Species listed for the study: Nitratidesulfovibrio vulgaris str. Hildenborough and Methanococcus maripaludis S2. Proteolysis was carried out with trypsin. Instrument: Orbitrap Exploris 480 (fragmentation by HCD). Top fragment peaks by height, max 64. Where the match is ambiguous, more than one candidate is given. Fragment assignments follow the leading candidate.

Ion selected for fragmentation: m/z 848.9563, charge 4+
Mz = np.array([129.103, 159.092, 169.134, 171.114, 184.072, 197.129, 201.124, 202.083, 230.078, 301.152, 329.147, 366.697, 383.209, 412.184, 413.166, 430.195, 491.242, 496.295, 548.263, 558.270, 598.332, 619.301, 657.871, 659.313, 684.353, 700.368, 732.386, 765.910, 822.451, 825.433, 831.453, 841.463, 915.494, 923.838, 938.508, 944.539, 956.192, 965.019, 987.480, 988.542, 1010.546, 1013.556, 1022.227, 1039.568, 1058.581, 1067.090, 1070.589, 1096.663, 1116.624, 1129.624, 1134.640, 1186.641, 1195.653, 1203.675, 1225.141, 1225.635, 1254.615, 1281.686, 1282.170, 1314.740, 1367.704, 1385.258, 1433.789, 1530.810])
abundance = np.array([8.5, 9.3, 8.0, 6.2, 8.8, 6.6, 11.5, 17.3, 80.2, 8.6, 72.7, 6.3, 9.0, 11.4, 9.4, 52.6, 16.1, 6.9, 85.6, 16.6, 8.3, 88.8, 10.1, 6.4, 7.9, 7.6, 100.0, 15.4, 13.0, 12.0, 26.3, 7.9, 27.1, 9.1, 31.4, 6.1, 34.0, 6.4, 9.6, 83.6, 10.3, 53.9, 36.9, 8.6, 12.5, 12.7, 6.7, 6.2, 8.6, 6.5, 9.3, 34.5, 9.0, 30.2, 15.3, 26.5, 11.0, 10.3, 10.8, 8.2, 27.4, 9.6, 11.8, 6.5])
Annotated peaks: 159.092 = imm W, 169.134 = int(PV-CO), 171.114 = int(GL), 197.129 = int(PV), 201.124 = int(VT), 202.083 = a2, 230.078 = b2, 301.152 = a3, 329.147 = b3, 366.697 = y8++, 383.209 = int(PVW), 412.184 = b4-H2O, 413.166 = b4-NH3, 430.195 = b4, 491.242 = y5, 496.295 = int(LPVW), 548.263 = y6, 558.270 = int(PPPHE), 619.301 = y7, 657.871 = y14++, 684.353 = b13++, 732.386 = y8, 765.910 = y16++, 822.451 = y17++, 831.453 = y9, 915.494 = y18++, 923.838 = y27+++, 944.539 = y10, 956.192 = y28+++, 965.019 = y19++, 988.542 = y29+++, 1013.556 = y20++, 1022.227 = y30+++, 1058.581 = y11, 1129.624 = y12, 1186.641 = y13, 1203.675 = y24++, 1225.141 = b23++, 1225.635 = b23++ iso1, 1254.615 = b12, 1281.686 = b24++, 1314.740 = y14, 1367.704 = b13, 1385.258 = y27++, 1433.789 = y28++, 1530.810 = y16
Proposed peptides:
1. NDVTPPPHEPGLLPVWLSEKGANLVIAGGMGAR | 99%
PTMs: none
Calculated monoisotopic mass: 3391.7711 Da
Intensity explained: 86%
Bonds covered: 22 of 32
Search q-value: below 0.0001
Protein: Iron-sulfur cluster carrier protein (DVU_2109, Q72A88)
Taxon: Nitratidesulfovibrio vulgaris
Precursor neutral mass: 3391.796 Da
Order taken from the database: N1-D2, P7-E9, P10-L12, S18-E19, G29-R33